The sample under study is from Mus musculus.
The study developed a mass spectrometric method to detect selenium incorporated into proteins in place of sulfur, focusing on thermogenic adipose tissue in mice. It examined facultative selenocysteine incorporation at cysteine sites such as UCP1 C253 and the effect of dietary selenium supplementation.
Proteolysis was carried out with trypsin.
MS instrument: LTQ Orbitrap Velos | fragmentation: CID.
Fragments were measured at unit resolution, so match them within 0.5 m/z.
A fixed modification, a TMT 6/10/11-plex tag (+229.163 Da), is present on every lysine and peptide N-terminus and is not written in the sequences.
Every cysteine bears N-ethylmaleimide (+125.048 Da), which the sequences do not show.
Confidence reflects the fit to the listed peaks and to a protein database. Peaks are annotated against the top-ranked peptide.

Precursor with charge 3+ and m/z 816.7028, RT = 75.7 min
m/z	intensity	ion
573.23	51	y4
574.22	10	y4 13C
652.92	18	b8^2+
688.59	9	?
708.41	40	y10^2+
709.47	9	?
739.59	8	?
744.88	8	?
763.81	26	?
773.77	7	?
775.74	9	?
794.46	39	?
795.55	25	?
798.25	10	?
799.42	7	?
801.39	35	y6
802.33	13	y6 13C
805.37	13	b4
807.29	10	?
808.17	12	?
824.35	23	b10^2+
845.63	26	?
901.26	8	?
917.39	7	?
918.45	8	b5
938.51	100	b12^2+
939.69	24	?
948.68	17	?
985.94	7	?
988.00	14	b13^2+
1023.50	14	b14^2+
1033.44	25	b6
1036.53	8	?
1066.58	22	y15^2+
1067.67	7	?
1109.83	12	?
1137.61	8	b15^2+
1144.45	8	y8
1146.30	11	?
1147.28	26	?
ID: SPCYIDRDCDLDVACR
Estimated probability: 0.99
Molecular formula: C100[13C]4H159N26[15N]O35S3 | Backbone bonds with an ion: 10 of 15